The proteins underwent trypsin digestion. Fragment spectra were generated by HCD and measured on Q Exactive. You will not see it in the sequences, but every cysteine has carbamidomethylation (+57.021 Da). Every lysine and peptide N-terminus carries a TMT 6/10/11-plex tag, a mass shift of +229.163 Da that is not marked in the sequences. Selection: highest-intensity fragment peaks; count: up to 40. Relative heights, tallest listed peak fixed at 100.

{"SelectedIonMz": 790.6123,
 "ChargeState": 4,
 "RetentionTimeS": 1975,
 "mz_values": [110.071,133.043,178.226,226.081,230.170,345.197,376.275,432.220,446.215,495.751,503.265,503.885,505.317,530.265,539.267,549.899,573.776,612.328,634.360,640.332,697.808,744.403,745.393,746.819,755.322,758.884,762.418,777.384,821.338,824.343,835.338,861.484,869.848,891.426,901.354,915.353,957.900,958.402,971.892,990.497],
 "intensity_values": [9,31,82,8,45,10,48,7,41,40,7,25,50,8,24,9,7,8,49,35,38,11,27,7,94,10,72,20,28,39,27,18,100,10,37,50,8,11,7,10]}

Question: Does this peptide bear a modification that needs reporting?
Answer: No reportable modification.

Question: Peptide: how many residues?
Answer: Residue count: 23.

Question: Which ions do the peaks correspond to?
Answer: 376.28 y1; 505.32 y2; 634.36 y3; 762.42 y4; 861.48 y5; 345.20 b1; 503.27 b3; 777.38 b5; 891.43 b6; 446.22 b6 2+; 990.50 b7; 495.75 b7 2+; 539.27 b8 2+; 697.81 b11 2+; 755.32 b12 2+; 503.89 b12 3+; 835.34 b13 2+; 915.35 b14 2+; 971.89 b15 2+; 744.40 y4-H2O; 745.39 y4-NH3; 530.27 b8-H2O 2+; 573.78 b9-H2O 2+; 110.07 imm H; 133.04 imm C(cam); 230.17 intact tag

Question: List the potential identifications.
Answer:
- DSAHHNVSSDDDCCIIENVQEEK [0.99]

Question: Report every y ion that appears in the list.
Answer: y1, y2, y3, y4 and y5.

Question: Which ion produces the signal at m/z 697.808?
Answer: m/z 697.808 is due to b11 2+, that is, the first 11 residues (DSAHHNVSSDD), charge 2+.